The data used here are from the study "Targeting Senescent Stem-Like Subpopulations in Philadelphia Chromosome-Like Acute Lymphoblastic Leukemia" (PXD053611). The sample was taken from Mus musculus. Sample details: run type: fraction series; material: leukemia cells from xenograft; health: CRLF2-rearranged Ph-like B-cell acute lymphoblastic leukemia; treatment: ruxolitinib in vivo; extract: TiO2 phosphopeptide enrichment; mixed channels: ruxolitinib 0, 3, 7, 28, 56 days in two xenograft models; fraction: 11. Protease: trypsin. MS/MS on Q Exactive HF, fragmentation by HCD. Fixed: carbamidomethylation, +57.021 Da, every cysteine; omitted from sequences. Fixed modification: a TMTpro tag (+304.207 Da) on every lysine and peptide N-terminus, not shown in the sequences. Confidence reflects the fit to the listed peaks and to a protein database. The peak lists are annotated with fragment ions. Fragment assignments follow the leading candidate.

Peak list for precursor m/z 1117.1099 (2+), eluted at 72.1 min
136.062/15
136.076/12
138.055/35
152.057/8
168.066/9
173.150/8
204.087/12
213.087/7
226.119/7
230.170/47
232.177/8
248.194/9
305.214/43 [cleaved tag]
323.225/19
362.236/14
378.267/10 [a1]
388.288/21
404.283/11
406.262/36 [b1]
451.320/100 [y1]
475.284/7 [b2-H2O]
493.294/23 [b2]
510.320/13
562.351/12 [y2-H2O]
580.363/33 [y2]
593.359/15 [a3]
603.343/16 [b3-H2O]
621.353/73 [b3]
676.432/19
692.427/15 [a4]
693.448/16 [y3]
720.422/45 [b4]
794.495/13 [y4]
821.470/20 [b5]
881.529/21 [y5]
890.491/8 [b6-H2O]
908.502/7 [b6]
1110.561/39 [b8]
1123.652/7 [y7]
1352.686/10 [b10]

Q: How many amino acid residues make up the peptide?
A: A total of 15 residues.

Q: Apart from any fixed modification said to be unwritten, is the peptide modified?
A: No, nothing to report.

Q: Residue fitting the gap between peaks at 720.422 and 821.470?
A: Observed difference: 101.048. Matching residue: threonine (T). Residue mass: 101.048.

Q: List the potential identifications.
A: TSQVTSSDLESTLEK
Reliability: 0.99
Other contenders: n/a

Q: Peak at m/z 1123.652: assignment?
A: Peak at m/z 1123.652, assigned y7: the last 7 residues (LESTLEK), charge 1+.